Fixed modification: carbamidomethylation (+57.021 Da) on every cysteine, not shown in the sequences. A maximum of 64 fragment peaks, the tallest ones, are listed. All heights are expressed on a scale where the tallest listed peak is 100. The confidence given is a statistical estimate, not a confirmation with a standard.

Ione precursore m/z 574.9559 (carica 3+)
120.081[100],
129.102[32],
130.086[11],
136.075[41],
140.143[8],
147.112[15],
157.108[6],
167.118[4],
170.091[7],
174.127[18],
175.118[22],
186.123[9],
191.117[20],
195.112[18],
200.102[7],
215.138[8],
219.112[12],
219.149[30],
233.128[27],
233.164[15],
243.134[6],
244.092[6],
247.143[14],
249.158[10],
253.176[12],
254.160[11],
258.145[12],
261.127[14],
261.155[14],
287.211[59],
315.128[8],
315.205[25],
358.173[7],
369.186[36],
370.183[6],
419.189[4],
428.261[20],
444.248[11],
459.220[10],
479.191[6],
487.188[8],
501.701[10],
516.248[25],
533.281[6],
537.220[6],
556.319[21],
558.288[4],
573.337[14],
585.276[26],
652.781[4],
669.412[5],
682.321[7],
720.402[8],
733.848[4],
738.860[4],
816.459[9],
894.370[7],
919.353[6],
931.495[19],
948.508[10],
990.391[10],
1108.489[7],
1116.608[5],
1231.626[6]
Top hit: VFNMDGKDFIQGPVR (confidence 99%)
Mods: none | Formula: C77H119N21O22S | Theoretical neutral mass: 1721.8559 Da | Precursor mass error: -5.8 ppm | Share of listed intensity explained: 28% | Bonds covered: 8 of 14 | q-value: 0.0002 | Taxon: Mus musculus | Measured neutral mass: 1721.846 Da | Residues the ladder does not order: V1-F2, N3-M4, G6-K7, D8-I10, P13-V14
Fragment annotation: 175.118: y1, 186.123: y3(2+), 428.261: y4, 556.319: y5, 931.495: y8, 1116.608: y10, 1231.626: y11, 738.860: y13(2+), 247.143: b2, 157.108: y1-H2O, 219.149: a2, 120.081: imm F

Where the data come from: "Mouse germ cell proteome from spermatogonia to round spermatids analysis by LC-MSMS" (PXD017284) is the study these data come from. The sample is from Mus musculus. Sample details: material: male germ cells; fraction: fraction 4. For digestion, trypsin was used. Fragmentation was carried out by HCD, with Q Exactive HF as the instrument.